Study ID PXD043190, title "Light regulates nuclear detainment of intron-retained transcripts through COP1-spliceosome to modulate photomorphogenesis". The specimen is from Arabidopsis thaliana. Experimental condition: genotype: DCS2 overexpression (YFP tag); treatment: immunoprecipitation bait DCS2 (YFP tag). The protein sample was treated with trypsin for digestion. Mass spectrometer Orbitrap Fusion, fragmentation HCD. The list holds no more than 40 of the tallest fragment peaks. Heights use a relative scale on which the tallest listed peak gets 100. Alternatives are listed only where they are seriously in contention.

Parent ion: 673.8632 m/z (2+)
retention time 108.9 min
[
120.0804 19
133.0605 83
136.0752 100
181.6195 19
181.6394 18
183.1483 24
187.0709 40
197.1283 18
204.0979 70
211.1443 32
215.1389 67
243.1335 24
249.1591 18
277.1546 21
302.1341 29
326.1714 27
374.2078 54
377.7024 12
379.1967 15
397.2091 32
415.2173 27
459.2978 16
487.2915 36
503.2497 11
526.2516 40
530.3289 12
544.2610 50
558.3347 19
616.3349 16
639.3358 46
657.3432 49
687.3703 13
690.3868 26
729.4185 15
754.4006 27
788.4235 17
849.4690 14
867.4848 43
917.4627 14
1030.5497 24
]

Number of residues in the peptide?
Its length is 12 residues.

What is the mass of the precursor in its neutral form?
1345.712 Da [(m/z − 1.00728) × 2].

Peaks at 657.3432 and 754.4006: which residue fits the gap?
The gap equals 97.0574 and corresponds to proline (P), which has a residue mass of 97.0528.

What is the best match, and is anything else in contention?
EITAELPIYLAN
Reliability: very strong, 99%

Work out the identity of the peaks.
133.06 (y1) | 136.08 (imm. Y) | 183.15 (int(LP-28)) | 187.07 (y2-17) | 204.10 (y2) | 211.14 (int(LP)) | 215.14 (a2) | 243.13 (b2) | 249.16 (int(IY-28)) | 277.15 (int(IY)) | 302.13 (int(TAE)) | 326.17 (b3-18) | 374.21 (int(PIY)) | 397.21 (b4-18) | 415.22 (b4) | 487.29 (int(LPIY)) | 526.25 (b5-18) | 544.26 (b5) | 639.34 (b6-18) | 657.34 (b6) | 690.39 (y6) | 754.40 (b7) | 849.47 (b8-18) | 867.48 (b8) | 1030.55 (b9)

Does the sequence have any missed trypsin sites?
No, none.